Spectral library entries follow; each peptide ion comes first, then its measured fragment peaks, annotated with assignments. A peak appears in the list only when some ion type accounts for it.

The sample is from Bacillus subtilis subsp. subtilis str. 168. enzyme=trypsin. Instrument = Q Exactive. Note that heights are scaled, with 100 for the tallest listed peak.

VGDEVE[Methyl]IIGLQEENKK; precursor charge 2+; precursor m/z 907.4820
mz: 129.102 i: 11 ann: a2
mz: 130.087 i: 4 ann: y1-17
mz: 147.113 i: 10 ann: y1
mz: 157.097 i: 4 ann: b2
mz: 173.056 i: 8 ann: GD internal
mz: 201.123 i: 4 ann: EV-28 internal
mz: 229.118 i: 6 ann: EV internal
mz: 245.076 i: 17 ann: DE internal
mz: 257.149 i: 7 ann: E[Methyl]I internal
mz: 272.124 i: 30 ann: b3
mz: 275.208 i: 5 ann: y2
mz: 299.170 i: 4 ann: GLQ internal
mz: 302.097 i: 25 ann: GDE internal
mz: 344.145 i: 11 ann: DEV internal
mz: 354.166 i: 7 ann: EVE[Methyl]-18 internal
mz: 356.216 i: 4 ann: VE[Methyl]I internal
mz: 372.179 i: 11 ann: EVE[Methyl] internal
mz: 373.173 i: 15 ann: a4
mz: 383.157 i: 14 ann: b4-18
mz: 389.252 i: 10 ann: y3
mz: 401.167 i: 71 ann: b4
mz: 472.240 i: 15 ann: a5
mz: 482.226 i: 5 ann: b5-18
mz: 500.231 i: 17 ann: b5
mz: 518.294 i: 9 ann: y4
mz: 615.297 i: 5 ann: a6
mz: 625.282 i: 6 ann: b6-18
mz: 643.295 i: 30 ann: b6
mz: 647.333 i: 11 ann: y5
mz: 728.383 i: 6 ann: a7
mz: 756.380 i: 23 ann: b7
mz: 758.372 i: 9 ann: y6-17
mz: 775.395 i: 9 ann: y6
mz: 888.478 i: 6 ann: y7
mz: 927.484 i: 5 ann: y8-18
mz: 945.499 i: 100 ann: y8
mz: 1041.549 i: 5 ann: y9-17
mz: 1058.584 i: 95 ann: y9
mz: 1171.666 i: 54 ann: y10
mz: 1314.727 i: 76 ann: y11
mz: 1413.795 i: 6 ann: y12
Confidence: probable, 90%

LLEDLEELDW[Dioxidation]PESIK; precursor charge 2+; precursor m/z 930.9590
mz: 147.113 i: 23 ann: y1
mz: 199.181 i: 100 ann: a2
mz: 227.177 i: 93 ann: b2
mz: 358.161 i: 23 ann: LED internal
mz: 443.253 i: 16 ann: a4
mz: 471.245 i: 43 ann: b4
mz: 573.323 i: 51 ann: y5
mz: 791.405 i: 16 ann: y6
mz: 906.415 i: 22 ann: y7
mz: 1148.535 i: 18 ann: y9
mz: 1277.587 i: 27 ann: y10
Confidence: probable, 90%

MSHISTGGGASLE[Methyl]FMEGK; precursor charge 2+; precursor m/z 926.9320
mz: 104.053 i: 2 ann: immonium M
mz: 110.072 i: 34 ann: immonium H
mz: 120.081 i: 8 ann: immonium F
mz: 129.103 i: 8 ann: y1-18
mz: 130.086 i: 2 ann: y1-17
mz: 147.113 i: 5 ann: y1
mz: 186.124 i: 3 ann: y2-18
mz: 204.135 i: 22 ann: y2
mz: 223.155 i: 15 ann: HI-28 internal
mz: 225.099 i: 7 ann: SH internal
mz: 251.150 i: 16 ann: HI internal
mz: 261.091 i: 2 ann: ME internal
mz: 315.166 i: 11 ann: y3-18
mz: 333.178 i: 10 ann: y3
mz: 338.129 i: 34 ann: b3-18
mz: 338.181 i: 8 ann: SHI internal
mz: 356.139 i: 100 ann: b3
mz: 425.214 i: 2 ann: SHIS internal
mz: 441.229 i: 13 ann: a4
mz: 451.212 i: 1 ann: b4-18
mz: 464.220 i: 13 ann: y4
mz: 469.224 i: 23 ann: b4
mz: 538.247 i: 3 ann: b5-18
mz: 556.255 i: 5 ann: b5
mz: 611.288 i: 20 ann: y5
mz: 639.293 i: 3 ann: b6-18
mz: 754.344 i: 11 ann: y6
mz: 828.371 i: 2 ann: b9
mz: 867.430 i: 5 ann: y7
mz: 899.403 i: 3 ann: b10
mz: 954.458 i: 6 ann: y8
mz: 968.422 i: 2 ann: b11-18
mz: 986.430 i: 3 ann: b11
mz: 1025.487 i: 2 ann: y9
mz: 1082.515 i: 8 ann: y10
mz: 1139.529 i: 3 ann: y11
mz: 1196.566 i: 15 ann: y12
mz: 1242.576 i: 6 ann: b13
mz: 1297.615 i: 13 ann: y13
mz: 1366.638 i: 3 ann: y14-18
mz: 1384.640 i: 53 ann: y14
mz: 1389.654 i: 2 ann: b14
mz: 1497.744 i: 6 ann: y15
mz: 1634.788 i: 7 ann: y16
Confidence: probable, 90%